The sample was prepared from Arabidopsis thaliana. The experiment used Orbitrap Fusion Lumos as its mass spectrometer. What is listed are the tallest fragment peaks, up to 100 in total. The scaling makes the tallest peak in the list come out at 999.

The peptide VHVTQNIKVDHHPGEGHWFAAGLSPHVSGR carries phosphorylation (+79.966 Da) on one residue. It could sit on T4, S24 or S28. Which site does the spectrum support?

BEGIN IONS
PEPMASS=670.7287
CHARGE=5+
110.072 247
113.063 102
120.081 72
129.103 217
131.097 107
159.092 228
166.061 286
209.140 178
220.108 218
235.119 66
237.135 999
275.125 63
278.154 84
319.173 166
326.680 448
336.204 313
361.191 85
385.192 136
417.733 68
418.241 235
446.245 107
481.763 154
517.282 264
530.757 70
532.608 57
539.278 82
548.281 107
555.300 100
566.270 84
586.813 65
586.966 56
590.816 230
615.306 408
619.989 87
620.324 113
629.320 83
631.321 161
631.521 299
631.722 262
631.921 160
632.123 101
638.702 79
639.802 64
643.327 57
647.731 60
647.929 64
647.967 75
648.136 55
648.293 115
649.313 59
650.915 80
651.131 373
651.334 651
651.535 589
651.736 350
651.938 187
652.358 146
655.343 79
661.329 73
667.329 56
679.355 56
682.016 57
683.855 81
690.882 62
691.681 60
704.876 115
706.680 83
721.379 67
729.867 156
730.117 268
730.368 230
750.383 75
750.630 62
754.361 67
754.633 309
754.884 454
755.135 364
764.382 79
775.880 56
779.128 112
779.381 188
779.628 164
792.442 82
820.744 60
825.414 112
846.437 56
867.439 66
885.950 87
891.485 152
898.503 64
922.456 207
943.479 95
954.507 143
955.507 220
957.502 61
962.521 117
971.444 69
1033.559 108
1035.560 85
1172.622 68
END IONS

S24 accounts for y3 at 319.173, y6^2+ at 326.680 and y4 at 418.241, which S28 cannot do. y11^2+ at 566.270, b12^2+ at 704.876 and b17^2+ at 943.479 can be matched with the modification on S24, but not with it on T4. S24 carries the modification: VHVTQNIKVDHHPGEGHWFAAGLS[Phospho]PHVSGR.

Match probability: 99%
Fragment assignments: 319.173 -> y3 | 418.241 -> y4 | 555.300 -> y5 | 278.154 -> y5^2+ | 652.358 -> y6 | 326.680 -> y6^2+ | 530.757 -> y10^2+ | 566.270 -> y11^2+ | 639.802 -> y12^2+ | 971.444 -> y18^2+ | 647.967 -> y18^3+ | 650.915 -> y29^5+ | 237.135 -> b2 | 336.204 -> b3 | 679.355 -> b6 | 792.442 -> b7 | 704.876 -> b12^2+ | 846.437 -> b15^2+ | 943.479 -> b17^2+ | 629.320 -> b17^3+ | 721.379 -> y7-H3PO4 | 361.191 -> y7-H3PO4^2+ | 417.733 -> y8-H3PO4^2+ | 891.485 -> y9-H3PO4 | 446.245 -> y9-H3PO4^2+ | 962.521 -> y10-H3PO4 | 481.763 -> y10-H3PO4^2+ | 1033.559 -> y11-H3PO4 | 517.282 -> y11-H3PO4^2+ | 590.816 -> y12-H3PO4^2+ | 683.855 -> y13-H3PO4^2+ | 922.456 -> y18-H3PO4^2+ | 548.281 -> b5-NH3 | 209.140 -> a2 | 651.131 -> precursor-H3PO4^5+ | 667.329 -> precursor-NH3^5+ | 235.119 -> internal-HP | 275.125 -> internal-HH | 110.072 -> immonium H | 120.081 -> immonium F | 159.092 -> immonium W | 648.293 -> y18^3+ isotope | 651.334 -> precursor-H3PO4^5+ isotope | 651.535 -> precursor-H3PO4^5+ 2nd isotope | 651.736 -> precursor-H3PO4^5+ 3rd isotope